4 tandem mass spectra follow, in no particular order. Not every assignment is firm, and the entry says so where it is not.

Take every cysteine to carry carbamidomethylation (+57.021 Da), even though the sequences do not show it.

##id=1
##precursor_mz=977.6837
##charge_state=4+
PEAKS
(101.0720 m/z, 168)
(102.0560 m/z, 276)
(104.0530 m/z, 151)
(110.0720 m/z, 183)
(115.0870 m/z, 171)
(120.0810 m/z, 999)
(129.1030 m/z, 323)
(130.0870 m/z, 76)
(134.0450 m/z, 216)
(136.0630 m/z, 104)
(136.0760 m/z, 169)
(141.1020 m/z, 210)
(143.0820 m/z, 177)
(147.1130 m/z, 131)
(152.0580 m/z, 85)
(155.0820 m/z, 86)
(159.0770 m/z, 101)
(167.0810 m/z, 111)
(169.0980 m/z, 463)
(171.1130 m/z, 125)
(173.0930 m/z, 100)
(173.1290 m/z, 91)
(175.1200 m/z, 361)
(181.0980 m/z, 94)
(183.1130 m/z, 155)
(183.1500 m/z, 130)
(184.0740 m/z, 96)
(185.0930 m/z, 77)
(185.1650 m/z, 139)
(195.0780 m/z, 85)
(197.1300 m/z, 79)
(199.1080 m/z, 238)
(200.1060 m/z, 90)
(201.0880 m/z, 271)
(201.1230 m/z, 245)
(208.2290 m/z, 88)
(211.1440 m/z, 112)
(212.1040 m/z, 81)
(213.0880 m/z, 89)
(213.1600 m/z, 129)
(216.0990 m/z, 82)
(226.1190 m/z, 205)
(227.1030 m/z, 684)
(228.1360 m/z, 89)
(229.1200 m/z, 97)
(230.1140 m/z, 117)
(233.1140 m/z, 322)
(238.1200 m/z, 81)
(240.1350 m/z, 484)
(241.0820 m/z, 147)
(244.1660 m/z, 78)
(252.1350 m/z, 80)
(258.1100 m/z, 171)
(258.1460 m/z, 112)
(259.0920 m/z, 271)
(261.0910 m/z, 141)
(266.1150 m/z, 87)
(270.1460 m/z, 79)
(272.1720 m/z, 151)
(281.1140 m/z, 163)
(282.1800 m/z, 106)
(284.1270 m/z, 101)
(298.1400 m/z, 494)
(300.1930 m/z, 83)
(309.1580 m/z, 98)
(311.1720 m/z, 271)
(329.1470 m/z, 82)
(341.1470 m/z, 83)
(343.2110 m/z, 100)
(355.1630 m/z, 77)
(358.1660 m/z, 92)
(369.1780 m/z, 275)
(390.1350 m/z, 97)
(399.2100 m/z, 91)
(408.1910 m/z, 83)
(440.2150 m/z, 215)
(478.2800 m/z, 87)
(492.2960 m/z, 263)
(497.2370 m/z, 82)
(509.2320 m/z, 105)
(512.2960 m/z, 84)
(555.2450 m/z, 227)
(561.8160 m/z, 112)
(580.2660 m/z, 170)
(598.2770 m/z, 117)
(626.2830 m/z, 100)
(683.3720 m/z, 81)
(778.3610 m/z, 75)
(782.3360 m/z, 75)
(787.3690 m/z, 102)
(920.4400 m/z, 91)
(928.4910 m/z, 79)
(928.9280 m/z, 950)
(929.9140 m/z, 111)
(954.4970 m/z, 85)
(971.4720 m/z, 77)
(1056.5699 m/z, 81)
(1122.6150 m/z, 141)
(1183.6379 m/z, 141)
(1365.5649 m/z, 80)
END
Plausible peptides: no peptide assigned

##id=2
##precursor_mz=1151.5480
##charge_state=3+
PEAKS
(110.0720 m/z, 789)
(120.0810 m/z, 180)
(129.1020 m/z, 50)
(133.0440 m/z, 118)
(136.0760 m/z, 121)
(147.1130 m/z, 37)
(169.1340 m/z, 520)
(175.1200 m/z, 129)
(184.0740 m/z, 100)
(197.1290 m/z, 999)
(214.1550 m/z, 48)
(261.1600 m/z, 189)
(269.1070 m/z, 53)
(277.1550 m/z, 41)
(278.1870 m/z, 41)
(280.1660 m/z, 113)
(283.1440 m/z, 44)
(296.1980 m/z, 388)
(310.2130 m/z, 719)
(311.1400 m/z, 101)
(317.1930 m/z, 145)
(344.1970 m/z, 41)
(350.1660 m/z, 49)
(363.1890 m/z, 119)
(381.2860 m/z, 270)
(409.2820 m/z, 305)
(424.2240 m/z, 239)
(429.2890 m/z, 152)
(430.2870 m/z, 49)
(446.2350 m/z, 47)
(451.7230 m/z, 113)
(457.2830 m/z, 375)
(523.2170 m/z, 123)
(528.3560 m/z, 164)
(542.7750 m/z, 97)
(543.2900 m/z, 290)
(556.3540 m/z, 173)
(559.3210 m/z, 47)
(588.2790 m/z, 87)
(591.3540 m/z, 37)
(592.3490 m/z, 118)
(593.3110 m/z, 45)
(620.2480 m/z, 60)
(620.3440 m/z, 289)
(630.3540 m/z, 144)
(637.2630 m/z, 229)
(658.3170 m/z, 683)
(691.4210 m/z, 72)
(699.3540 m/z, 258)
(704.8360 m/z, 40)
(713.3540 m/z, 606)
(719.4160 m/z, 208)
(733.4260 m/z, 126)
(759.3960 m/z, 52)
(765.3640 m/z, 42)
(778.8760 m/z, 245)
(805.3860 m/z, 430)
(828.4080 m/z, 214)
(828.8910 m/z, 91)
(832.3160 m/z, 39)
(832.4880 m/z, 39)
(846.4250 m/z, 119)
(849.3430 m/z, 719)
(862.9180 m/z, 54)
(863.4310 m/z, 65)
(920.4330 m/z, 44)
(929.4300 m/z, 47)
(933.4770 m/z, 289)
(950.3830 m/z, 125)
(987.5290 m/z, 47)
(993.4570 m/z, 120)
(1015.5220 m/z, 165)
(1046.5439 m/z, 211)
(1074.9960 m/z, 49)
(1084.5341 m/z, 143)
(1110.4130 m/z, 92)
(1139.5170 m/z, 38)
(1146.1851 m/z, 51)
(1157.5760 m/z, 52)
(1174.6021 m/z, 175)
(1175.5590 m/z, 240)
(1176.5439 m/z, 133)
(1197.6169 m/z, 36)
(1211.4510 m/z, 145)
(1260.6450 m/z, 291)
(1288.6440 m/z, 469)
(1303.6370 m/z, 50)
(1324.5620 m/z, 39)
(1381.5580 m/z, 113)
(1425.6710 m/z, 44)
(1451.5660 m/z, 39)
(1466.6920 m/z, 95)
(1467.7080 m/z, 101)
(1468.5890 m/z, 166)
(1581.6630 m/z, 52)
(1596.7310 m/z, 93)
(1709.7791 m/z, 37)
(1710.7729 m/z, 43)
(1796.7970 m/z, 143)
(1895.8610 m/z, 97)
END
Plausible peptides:
- RATVDDFPLCIHMVSNEYEQLSSEALEAAR as its M+1 isotope [confident, 99%]
Stretches of unproven order: R1-D5, N16-E17
Matched peaks:
  110.07 H immonium
  658.32 b6+
  713.35 b12++
  1288.64 b11+
  805.39 b7+
  1260.65 a11+
  543.29 b5+
  933.48 y9+
  778.88 b13++
  1175.56 b10+
  828.41 b14++
  1046.54 y10+
  120.08 F immonium
  1174.60 y11+
  1015.52 b9+
  317.19 y3+
  630.35 y6+
  1796.80 y16+
  175.12 y1+
  136.08 Y immonium
  993.46 b17++
  846.43 y8+
  133.04 C(cam) immonium
  280.17 y5++
  451.72 b8++
  1467.71 y13+ 13C
  1895.86 y17+
  1466.69 y13+
  588.28 b10++
  862.92 b15-H2O++
  269.11 HM internal
  1157.58 y11-NH3+
  759.40 y7+
  1303.64 y12+
  1075.00 b18++
  559.32 y5+
  446.24 y4+
  987.53 a9+
  920.43 b16-NH3++
  1425.67 b12+
  1710.77 y15+ 13C
  704.84 b12-NH3++
  1139.52 b19++
  1709.78 y15+

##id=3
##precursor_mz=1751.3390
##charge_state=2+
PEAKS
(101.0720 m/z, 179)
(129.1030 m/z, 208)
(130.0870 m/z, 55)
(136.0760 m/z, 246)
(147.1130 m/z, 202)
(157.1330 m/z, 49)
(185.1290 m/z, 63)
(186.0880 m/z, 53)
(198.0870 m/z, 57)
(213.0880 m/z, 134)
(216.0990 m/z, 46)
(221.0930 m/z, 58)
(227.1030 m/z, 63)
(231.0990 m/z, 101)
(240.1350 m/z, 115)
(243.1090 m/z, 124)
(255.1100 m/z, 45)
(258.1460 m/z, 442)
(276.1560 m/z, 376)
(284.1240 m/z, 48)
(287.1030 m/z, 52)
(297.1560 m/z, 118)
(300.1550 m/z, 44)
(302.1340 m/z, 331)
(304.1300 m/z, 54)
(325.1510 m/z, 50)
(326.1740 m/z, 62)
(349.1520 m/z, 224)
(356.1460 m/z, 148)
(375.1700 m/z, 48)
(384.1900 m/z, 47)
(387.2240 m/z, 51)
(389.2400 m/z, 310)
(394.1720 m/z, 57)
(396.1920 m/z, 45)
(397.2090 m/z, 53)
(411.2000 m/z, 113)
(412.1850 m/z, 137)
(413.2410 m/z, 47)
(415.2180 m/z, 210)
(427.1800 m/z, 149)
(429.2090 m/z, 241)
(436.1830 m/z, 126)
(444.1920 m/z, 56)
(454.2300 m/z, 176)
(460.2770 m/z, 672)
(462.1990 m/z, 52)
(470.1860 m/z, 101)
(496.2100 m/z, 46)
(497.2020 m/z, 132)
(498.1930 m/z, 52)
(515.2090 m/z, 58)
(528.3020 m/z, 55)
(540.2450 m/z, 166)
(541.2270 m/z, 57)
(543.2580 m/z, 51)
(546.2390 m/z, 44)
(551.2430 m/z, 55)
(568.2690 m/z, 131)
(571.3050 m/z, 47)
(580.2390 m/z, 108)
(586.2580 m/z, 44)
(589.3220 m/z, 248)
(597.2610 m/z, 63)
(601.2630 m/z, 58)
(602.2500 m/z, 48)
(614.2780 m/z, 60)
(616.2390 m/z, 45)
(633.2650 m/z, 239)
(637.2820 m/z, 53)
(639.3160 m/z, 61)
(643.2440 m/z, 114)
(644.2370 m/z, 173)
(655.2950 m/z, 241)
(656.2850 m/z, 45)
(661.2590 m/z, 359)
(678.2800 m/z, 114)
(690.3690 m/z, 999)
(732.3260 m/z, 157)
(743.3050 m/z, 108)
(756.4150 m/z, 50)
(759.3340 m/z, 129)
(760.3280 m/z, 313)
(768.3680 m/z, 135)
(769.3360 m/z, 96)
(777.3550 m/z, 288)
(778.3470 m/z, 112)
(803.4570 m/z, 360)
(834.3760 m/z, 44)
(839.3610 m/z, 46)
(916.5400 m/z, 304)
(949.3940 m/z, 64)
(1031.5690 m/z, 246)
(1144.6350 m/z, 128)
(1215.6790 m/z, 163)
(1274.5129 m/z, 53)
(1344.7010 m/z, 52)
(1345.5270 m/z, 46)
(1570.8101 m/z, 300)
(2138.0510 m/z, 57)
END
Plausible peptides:
- YGQSAGNVGDEGGVAPDIQNPEEALDLITEAIEK as its M+2 isotope [leaning, 75%]
- YGQSAGNVGDEGGVAPDIQN[Deamidated]PEEALDLITEAIEK as its M+1 isotope [doubtful, 15%]
- YGQSAGNVGDEGGVAPDIQ[Deamidated]NPEEALDLITEAIEK as its M+1 isotope [doubtful, 5%]
A deamidated peptide is hard to tell from a heavier isotope of the unmodified one.
Matched peaks (best match):
  690.37 y6+
  460.28 y4+
  258.15 y2-H2O+
  276.16 y2+
  803.46 y7+
  661.26 b7-NH3+
  302.13 TEA internal
  760.33 b8-NH3+
  389.24 y3+
  916.54 y8+
  1570.81 y14+
  777.36 b8+
  589.32 y5+
  136.08 Y immonium
  1031.57 y9+
  655.30 PEEALD internal
  349.15 b3+
  415.22 ITEA internal
  129.10 y1-H2O+
  147.11 y1+
  101.07 Q immonium
  454.23 PDIQ internal
  1215.68 y11+
  427.18 PEEA internal
  356.15 PEE internal
  213.09 PD internal
  568.27 PDIQN internal
  759.33 b8-H2O+
  1144.64 y10+
  436.18 b4+
  243.11 QN internal
  678.28 b7+
  231.10 TE internal
  470.19 NPEE internal
  949.39 b10+
  185.13 AL internal
  227.10 PE internal
  326.17 PDI internal
  221.09 b2+
  2138.05 y19+
  198.09 QS-H2O internal
  130.09 y1-NH3+
  397.21 APDI internal
  186.09 GQ internal
  1274.51 b14-NH3+
  1344.70 y12+
  157.13 AL-CO internal
  284.12 APD internal
  571.31 y5-H2O+
  413.24 ALDL internal
  216.10 QS internal
  300.16 ALD internal
  834.38 b9+
  546.24 b6-H2O+

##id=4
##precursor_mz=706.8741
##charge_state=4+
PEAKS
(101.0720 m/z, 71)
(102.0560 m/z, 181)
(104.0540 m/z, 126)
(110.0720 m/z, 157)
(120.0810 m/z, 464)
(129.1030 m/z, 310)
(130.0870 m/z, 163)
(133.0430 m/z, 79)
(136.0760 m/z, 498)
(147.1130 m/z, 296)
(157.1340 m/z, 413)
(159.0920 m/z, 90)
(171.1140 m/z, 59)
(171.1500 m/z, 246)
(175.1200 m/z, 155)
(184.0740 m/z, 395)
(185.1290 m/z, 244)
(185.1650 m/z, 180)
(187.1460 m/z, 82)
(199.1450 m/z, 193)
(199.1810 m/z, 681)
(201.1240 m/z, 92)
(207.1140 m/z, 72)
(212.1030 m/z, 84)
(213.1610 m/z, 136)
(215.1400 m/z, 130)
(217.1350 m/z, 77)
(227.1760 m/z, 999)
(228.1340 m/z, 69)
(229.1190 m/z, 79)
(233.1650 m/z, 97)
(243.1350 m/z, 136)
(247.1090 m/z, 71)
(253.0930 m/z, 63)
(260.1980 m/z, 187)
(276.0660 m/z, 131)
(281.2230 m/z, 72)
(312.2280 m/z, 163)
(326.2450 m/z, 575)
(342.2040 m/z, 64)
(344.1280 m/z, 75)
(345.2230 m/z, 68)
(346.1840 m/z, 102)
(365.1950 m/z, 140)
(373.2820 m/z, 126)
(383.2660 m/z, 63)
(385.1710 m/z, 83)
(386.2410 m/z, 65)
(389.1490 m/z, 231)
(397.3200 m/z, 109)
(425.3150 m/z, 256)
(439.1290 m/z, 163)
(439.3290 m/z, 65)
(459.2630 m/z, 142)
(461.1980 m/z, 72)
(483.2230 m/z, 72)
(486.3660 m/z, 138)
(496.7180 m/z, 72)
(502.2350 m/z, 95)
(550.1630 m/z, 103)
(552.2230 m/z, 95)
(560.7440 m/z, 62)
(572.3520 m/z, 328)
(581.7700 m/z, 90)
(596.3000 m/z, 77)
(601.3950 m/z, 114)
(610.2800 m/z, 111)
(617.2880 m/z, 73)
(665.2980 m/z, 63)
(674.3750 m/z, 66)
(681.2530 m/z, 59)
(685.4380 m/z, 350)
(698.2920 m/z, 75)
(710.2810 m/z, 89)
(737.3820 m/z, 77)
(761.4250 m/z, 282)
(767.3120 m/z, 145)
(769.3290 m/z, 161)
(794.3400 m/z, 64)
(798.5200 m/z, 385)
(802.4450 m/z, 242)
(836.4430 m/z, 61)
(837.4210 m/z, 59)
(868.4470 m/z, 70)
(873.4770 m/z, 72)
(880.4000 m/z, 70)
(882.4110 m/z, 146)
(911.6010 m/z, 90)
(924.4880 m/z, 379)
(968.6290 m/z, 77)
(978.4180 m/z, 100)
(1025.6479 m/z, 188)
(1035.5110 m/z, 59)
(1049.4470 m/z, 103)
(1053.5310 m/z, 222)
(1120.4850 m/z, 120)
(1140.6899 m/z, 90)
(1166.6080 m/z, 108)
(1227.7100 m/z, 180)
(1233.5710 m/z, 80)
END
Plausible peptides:
- LLVVIGPCSIHDPNAALEYCDLLLK as its M+1 isotope [leaning, 80%]
- LLVVIGPCSIHDPN[Deamidated]AALEYCDLLLK [doubtful, 15%]
A deamidated peptide is hard to tell from a heavier isotope of the unmodified one.
Matched peaks (best match):
  227.18 b2+
  199.18 a2+
  326.25 b3+
  136.08 Y immonium
  924.49 y7+
  129.10 y1-H2O+
  147.11 y1+
  761.43 y6+
  425.32 b4+
  389.15 CDL internal
  1053.53 y8+
  260.20 y2+
  102.06 E immonium
  312.23 LVV internal
  439.13 YCD internal
  130.09 y1-NH3+
  110.07 H immonium
  486.37 y4+
  373.28 y3+
  601.40 y5+
  397.32 a4+
  1166.61 y9+
  502.24 CDLL internal
  187.15 y3++
  133.04 C(cam) immonium
  342.20 DLL internal

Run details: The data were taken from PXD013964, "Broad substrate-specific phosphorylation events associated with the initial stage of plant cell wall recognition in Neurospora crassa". This sample is of Neurospora crassa origin. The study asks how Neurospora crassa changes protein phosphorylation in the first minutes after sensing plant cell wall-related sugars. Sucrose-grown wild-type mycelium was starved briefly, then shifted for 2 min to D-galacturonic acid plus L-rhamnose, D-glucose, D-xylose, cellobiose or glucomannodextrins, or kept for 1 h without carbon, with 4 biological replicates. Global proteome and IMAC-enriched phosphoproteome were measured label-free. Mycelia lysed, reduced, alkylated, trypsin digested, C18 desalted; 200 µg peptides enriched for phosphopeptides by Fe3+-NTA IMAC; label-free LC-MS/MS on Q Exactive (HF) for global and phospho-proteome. Proteins were cut into peptides with trypsin.